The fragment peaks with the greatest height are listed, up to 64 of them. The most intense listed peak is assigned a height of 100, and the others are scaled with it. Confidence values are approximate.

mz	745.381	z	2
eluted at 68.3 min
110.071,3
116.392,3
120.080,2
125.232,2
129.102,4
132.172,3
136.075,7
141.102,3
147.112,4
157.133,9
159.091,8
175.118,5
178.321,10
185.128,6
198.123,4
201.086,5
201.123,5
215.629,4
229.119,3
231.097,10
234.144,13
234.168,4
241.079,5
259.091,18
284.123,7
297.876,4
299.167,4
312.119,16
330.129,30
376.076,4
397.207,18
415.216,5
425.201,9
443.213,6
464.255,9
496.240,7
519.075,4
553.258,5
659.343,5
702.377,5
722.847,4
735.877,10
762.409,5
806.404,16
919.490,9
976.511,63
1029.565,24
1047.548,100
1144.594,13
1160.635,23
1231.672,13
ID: EEAIAGLNDIMVSK
Estimated probability: 0.99
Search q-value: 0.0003
Fragment matches: 1047.548: y10, 976.511: y9, 330.129: b3, 1160.635: y11, 259.091: b2, 312.119: b3-H2O, 806.404: y7, 1231.672: y12, 234.144: y2, 231.097: a2, 919.490: y8, 157.133: internal-AI-CO, 464.255: y4, 425.201: b4-H2O, 496.240: b5-H2O, 185.128: internal-AI, 443.213: b4, 201.123: internal-DI-CO, 553.258: b6-H2O, 201.086: internal-EA, 415.216: a4, 241.079: b2-H2O, 147.112: y1, 129.102: y1-H2O, 229.119: internal-DI

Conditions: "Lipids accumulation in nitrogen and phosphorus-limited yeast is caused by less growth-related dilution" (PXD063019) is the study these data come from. The study's record names Yarrowia lipolytica and Rhodotorula toruloides. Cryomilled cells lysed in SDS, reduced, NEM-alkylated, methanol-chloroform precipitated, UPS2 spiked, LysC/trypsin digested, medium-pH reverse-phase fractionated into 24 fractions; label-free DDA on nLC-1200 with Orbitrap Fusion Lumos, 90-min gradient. The sample: strain: IFO0880; material: cells; method: label-free data-dependent acquisition, Orbitrap Fusion Lumos. The protease here was trypsin. These are HCD spectra.